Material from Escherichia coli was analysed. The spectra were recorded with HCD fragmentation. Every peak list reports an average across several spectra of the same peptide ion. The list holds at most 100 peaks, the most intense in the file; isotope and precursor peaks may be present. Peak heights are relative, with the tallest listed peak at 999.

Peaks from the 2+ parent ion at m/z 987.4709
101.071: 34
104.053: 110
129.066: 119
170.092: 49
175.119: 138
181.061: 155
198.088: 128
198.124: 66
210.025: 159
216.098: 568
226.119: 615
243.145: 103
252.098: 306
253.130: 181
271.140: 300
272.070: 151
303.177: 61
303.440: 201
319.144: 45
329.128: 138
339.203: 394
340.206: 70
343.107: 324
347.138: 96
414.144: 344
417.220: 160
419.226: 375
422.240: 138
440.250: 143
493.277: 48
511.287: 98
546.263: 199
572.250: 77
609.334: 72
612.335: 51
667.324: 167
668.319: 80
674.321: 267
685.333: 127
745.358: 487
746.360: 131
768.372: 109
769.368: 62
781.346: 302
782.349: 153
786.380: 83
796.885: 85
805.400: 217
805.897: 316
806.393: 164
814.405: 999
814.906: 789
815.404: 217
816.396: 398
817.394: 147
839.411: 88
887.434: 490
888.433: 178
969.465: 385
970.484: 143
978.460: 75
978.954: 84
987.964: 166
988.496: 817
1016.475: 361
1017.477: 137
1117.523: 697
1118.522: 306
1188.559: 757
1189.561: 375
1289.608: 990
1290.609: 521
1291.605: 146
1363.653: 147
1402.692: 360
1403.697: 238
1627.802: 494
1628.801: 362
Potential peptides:
* GGTMPQLTATEAAAQENQR (high, 99%)
Intensity explained: 75%
Backbone bonds with an ion: 15 of 18
Marked peaks:
y15 2+	814.405
y12	1289.608
y15 2+ isotope	814.906
y11	1188.559
y10	1117.523
internal PQ	226.119
b3	216.098
y12 isotope	1290.609
y15	1627.802
y8	887.434
y6	745.358
y7	816.396
internal PQL	339.203
y11 isotope	1189.561
y15 isotope	1628.801
y9	1016.475
y13	1402.692
y15-NH3 2+	805.897
y10 isotope	1118.522
internal AAQ	271.140
y5	674.321
y13 isotope	1403.697
y15 2+ 2nd isotope	815.404
y15-H2O 2+	805.400
y4	546.263
y8 isotope	888.433
b7-H2O	667.324
y15-NH3 2+ isotope	806.393
y3	417.220
y7 isotope	817.394
y12 2nd isotope	1291.605
internal PQLT	440.250
b4-H2O	329.128
y1	175.119
y9 isotope	1017.477
y6 isotope	746.360
b3-H2O	198.088
b7	685.333
immonium M	104.053
b8-H2O	768.372
internal PQLTA	511.287
b4	347.138
b9-H2O	839.411
precursor-H2O 2+ isotope	978.954
b8	786.380
b7-H2O isotope	668.319
b6	572.250
precursor-H2O 2+	978.460
internal PQL isotope	340.206
internal PQ-CO	198.124
b8-H2O isotope	769.368
y2	303.177
internal PQLTAT	612.335
a4	319.144
immonium Q	101.071